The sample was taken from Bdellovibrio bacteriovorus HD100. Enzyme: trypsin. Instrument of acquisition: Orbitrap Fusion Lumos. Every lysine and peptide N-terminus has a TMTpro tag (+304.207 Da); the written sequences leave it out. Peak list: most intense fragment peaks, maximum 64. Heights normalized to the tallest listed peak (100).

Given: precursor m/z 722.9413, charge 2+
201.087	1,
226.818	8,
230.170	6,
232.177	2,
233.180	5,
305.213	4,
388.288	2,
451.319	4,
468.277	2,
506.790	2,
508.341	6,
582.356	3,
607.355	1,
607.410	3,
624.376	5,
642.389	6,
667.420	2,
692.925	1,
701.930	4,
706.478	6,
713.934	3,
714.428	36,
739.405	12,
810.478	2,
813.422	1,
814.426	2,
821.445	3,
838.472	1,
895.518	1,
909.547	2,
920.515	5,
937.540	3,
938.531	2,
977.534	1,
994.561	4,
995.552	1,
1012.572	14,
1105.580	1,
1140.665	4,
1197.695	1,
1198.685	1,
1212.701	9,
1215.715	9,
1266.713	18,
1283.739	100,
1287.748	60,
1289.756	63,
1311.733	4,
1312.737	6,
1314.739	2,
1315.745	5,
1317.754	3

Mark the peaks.
ion	m/z
y1	451.319
y2	508.341
y3	607.410
y4	706.478
b1	468.277
b2	624.376
b3	739.405
b4	838.472
b5	937.540
b6	994.561
b2-17	607.355
b4-17	821.445
b5-17	920.515
b6-17	977.534
a4	810.478
a5	909.547
precursor-18^2+	713.934
precursor-17^2+	714.428
whole tag	305.213

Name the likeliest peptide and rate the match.
YRDVVGK (confident, 99%)

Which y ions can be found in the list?
y1, y2, y3 and y4.